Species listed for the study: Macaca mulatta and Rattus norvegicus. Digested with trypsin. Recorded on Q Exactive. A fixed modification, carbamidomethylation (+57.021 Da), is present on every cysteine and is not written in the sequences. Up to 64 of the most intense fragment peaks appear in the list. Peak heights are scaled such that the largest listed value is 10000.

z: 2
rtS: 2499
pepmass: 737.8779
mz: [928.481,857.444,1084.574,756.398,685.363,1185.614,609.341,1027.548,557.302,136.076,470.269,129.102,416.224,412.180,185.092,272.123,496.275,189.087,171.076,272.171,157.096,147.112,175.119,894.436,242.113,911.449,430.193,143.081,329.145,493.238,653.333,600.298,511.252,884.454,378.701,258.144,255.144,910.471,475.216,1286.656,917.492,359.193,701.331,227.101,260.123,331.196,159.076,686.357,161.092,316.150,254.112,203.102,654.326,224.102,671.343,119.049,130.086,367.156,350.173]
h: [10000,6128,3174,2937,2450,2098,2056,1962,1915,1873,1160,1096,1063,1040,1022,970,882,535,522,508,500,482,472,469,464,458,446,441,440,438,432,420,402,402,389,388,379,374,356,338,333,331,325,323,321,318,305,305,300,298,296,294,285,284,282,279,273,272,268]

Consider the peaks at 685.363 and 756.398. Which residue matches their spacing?
A residue mass of 71.037, that of alanine (A), matches the observed gap of 71.035.

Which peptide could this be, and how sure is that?
TSTTGVATAQSPTPR
How sure: 99%
Not ruled out: nothing close

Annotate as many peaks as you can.
129.102 is int GV-CO | 157.096 is int GV | 159.076 is int TG | 161.092 is a2 | 171.076 is b2-H2O | 175.119 is y1 | 185.092 is int SP | 189.087 is b2 | 203.102 is int TT | 242.113 is int TTG-H2O | 255.144 is y2-NH3 | 258.144 is int TGV | 260.123 is int TTG | 272.123 is b3-H2O | 272.171 is y2 | 359.193 is int TTGV | 378.701 is y7²⁺ | 430.193 is b5-H2O | 470.269 is y4 | 557.302 is y5 | 600.298 is b7-H2O | 685.363 is y6 | 756.398 is y7 | 857.444 is y8 | 910.471 is y9-H2O | 911.449 is y9-NH3 | 928.481 is y9 | 1027.548 is y10 | 1084.574 is y11 | 1185.614 is y12 | 1286.656 is y13

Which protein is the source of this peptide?
LIM domain 7 (EGK_09377, G7NJF7, Macaca mulatta), residues 1502 to 1516 (other genes whose proteins hold it: 1).

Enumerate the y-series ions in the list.
y1, y2, y4, y5, y6, y7, y8, y9, y10, y11, y12 and y13.

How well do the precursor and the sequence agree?
The deviation from the calculated m/z of 737.8784 is -0.7 ppm.